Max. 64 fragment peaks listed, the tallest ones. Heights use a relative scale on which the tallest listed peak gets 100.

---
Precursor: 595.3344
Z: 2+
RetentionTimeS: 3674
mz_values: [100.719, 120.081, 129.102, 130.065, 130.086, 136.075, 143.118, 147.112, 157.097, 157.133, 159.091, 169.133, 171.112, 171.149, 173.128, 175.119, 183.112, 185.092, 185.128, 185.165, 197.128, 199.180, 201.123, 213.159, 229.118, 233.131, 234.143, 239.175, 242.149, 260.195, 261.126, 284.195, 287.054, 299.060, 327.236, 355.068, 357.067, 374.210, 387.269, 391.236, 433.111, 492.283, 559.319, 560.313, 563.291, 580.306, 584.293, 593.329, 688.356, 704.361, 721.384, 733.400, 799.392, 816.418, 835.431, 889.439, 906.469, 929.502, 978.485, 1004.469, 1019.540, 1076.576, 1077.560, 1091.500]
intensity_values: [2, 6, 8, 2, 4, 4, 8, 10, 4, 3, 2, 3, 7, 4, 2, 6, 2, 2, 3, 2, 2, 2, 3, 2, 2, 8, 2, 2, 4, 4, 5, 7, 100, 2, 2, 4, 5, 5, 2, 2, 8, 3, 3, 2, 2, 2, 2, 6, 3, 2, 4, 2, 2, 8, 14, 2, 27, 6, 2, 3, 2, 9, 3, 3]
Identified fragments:
129.102 → y1-H2O
130.086 → y1-NH3
143.118 → a2
147.112 → y1
171.112 → b2
242.149 → GIA internal
260.195 → y2
284.195 → b3
374.210 → y3-NH3
391.236 → y3
492.283 → y4
580.306 → b6-NH3
593.329 → y5
704.361 → y6-NH3
721.384 → y6
835.431 → y7
889.439 → y8-NH3
906.469 → y8
1076.576 → y10
Peptide call: LGIANQTTMLK, high
PTMs: none; Chemical formula: C51H92N14O16S; Calculated mass: 1188.6536 Da; Precursor error: +0.5 ppm; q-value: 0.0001; Source protein: 4-hydroxy-3-methylbut-2-enyl diphosphate reductase (AXG93_4874s1370, A0A176WHG2); Organism: Marchantia polymorpha; Measured neutral mass: 1188.654 Da; Order not fixed by the main ion series: none

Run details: Organism of origin: Marchantia polymorpha. Recorded for this sample: run type: fraction series; material: thallus with rhizoids; pooled conditions: Tak-1, Tak-2, Mpfer-1, Mpmri-1; extract: strong cation exchange fractionation; fraction: SCX fraction 6. Enzymatic digestion was performed using trypsin. MS/MS on Q Exactive Plus, fragmentation by HCD.